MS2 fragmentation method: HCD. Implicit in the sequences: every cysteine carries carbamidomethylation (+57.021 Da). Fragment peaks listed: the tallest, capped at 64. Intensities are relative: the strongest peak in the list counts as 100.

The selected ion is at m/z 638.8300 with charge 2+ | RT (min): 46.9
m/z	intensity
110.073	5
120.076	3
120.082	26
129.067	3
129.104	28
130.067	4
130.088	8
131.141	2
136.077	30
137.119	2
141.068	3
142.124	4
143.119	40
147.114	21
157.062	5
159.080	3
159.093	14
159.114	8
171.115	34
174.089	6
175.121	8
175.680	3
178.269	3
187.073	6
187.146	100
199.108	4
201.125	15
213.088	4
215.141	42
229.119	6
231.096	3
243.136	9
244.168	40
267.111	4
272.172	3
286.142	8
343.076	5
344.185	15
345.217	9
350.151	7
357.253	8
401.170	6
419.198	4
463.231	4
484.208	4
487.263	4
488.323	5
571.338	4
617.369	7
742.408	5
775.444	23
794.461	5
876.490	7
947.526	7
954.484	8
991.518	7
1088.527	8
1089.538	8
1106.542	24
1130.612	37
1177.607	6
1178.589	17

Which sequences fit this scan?
VAN(deam)DTGFVDIPK
Probability correct: 99%
Competing matches: none

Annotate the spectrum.
147.114 (y1), 244.168 (y2), 357.253 (y3), 775.444 (y7), 876.490 (y8), 991.518 (y9), 1106.542 (y10), 171.115 (b2), 286.142 (b3), 401.170 (b4), 129.104 (y1-H2O), 130.088 (y1-NH3), 1088.527 (y10-H2O), 484.208 (b5-H2O), 143.119 (a2), 419.198 (int(GFVD)), 120.082 (immonium F), 1089.538 (y10-H2O M+1)